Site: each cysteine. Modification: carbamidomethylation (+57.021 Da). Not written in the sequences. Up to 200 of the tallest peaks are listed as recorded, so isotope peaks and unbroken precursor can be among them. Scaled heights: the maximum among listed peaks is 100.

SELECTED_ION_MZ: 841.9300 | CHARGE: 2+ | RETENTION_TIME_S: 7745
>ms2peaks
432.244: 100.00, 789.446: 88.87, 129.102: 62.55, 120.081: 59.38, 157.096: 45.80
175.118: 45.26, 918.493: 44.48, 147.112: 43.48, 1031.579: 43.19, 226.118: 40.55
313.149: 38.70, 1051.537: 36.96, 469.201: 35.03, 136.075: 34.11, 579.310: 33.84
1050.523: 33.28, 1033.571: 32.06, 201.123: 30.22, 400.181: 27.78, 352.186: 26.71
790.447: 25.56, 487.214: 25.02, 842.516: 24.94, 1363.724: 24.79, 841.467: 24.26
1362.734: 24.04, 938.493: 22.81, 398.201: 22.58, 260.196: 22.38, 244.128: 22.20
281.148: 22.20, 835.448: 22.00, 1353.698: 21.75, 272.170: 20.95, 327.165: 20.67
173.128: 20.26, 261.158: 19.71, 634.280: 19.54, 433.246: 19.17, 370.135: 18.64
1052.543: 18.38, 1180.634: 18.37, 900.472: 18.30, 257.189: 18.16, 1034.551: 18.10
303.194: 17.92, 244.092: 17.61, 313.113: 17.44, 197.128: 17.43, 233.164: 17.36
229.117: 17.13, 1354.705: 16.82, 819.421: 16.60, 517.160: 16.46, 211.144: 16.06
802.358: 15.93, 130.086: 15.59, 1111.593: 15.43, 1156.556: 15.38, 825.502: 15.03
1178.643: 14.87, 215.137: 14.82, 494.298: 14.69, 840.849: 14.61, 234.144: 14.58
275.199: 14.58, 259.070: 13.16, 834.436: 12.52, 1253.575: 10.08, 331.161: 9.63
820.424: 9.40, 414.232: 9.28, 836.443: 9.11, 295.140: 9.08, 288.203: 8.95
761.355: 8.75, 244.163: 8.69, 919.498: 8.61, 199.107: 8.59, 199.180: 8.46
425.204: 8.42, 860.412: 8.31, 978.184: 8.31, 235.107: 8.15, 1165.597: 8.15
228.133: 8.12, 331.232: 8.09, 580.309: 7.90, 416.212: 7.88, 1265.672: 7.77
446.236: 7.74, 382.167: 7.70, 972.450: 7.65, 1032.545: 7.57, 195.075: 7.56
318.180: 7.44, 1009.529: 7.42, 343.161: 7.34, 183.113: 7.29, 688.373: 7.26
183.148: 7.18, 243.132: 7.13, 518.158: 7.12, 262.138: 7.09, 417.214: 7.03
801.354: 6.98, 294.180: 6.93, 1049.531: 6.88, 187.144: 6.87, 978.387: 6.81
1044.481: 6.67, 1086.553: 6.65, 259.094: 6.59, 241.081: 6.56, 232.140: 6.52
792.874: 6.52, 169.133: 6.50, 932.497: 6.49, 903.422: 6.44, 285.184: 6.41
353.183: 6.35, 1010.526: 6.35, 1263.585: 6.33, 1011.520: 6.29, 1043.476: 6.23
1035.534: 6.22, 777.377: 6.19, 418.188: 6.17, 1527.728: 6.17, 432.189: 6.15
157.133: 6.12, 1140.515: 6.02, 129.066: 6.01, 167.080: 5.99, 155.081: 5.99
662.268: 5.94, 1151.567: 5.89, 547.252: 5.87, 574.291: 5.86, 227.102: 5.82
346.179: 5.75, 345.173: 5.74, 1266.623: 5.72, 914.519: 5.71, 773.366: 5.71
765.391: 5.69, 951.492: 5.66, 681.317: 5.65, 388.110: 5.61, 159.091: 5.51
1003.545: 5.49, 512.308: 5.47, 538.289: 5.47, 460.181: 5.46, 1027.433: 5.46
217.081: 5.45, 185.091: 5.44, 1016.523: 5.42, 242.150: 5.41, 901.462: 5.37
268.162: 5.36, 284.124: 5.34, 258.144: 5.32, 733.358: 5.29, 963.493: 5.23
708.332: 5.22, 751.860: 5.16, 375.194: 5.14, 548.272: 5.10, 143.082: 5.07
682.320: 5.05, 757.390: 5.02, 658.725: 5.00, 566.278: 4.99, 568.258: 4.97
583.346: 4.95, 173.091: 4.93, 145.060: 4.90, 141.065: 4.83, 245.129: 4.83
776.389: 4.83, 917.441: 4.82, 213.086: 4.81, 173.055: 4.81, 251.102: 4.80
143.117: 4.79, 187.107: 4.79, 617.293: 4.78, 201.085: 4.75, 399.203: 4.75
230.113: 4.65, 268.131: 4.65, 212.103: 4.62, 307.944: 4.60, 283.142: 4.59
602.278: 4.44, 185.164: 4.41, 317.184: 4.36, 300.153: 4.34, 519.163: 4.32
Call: [Carbamyl]-ISSSSFIEPIFPTSK (99%)
Mods: carbamylation on the N-terminus
Chemical formula: C77H119N17O25
Calculated mass: 1681.8563 Da
Source protein: Protein O-mannosyl-transferase TMTC3 (TMTC3, Q6ZXV5)
Order taken from the database: P9-I10, P12-T13
What each peak is:
m/z 147.112: y1
m/z 234.144: y2
m/z 432.244: y4
m/z 579.310: y5
m/z 789.446: y7
m/z 918.493: y8
m/z 1031.579: y9
m/z 1178.643: y10
m/z 1265.672: y11
m/z 157.096: b1
m/z 244.128: b2
m/z 331.161: b3
m/z 418.188: b4
m/z 130.086: y1-NH3
m/z 317.184: y3-H2O
m/z 414.232: y4-H2O
m/z 900.472: y8-H2O
m/z 901.462: y8-NH3
m/z 226.118: b2-H2O
m/z 313.149: b3-H2O
m/z 400.181: b4-H2O
m/z 487.214: b5-H2O
m/z 634.280: b6-H2O
m/z 1086.553: b10-H2O
m/z 129.102: a1
m/z 183.148: int. PI-CO
m/z 199.107: int. PT
m/z 211.144: int. PI
m/z 215.137: int. IE-CO
m/z 227.102: int. EP
m/z 233.164: int. FI-CO
m/z 235.107: int. SF
m/z 243.132: int. IE
m/z 245.129: int. FP
m/z 261.158: int. FI
m/z 120.081: imm. F
m/z 433.246: y4 M+1
m/z 580.309: y5 M+1
m/z 790.447: y7 M+1
m/z 919.498: y8 M+1

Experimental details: Organism(s): Homo sapiens. The protease used was trypsin. Fragmentation type: HCD.